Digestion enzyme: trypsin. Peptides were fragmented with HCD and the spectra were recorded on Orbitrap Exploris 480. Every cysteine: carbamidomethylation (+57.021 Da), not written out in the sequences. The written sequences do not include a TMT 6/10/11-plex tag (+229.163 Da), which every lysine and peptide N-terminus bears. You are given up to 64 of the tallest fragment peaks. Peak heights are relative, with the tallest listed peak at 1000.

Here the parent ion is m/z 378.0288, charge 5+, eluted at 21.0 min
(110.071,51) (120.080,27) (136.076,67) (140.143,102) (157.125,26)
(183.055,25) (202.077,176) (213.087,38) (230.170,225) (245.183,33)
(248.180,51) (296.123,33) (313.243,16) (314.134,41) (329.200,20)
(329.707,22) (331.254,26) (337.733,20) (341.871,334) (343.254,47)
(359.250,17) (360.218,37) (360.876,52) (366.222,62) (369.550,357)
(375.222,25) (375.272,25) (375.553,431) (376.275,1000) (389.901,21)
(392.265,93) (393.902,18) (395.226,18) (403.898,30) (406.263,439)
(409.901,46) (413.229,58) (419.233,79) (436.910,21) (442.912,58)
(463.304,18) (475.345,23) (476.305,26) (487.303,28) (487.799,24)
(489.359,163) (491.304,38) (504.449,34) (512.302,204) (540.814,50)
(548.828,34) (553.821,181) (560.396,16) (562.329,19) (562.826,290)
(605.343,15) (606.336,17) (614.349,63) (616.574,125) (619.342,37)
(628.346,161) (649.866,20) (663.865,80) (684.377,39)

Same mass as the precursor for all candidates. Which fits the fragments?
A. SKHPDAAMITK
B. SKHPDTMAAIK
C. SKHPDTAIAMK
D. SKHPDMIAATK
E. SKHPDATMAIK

Chosen: B (SKHPDTMAAIK). Matched b and y ions: 5 for A, 14 for B, 7 for C, 5 for D and 10 for E.

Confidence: confident
Fragment assignments: imm H at 110.07, internal PD at 213.09, cleaved tag at 230.17, y2++ at 245.18, internal PDT-H2O at 296.12, internal PDT at 314.13, b2++ at 337.73, b5+++ at 341.87, y1-NH3 at 359.25, b6+++ at 375.55, y1 at 376.28, b3++ at 406.26, b7+++ at 419.23, b8+++ at 442.91, y2 at 489.36, b5++ at 512.30, b6-H2O++ at 553.82, y3 at 560.40, b6++ at 562.83, b7-H2O++ at 619.34, b7++ at 628.35, b8++ at 663.87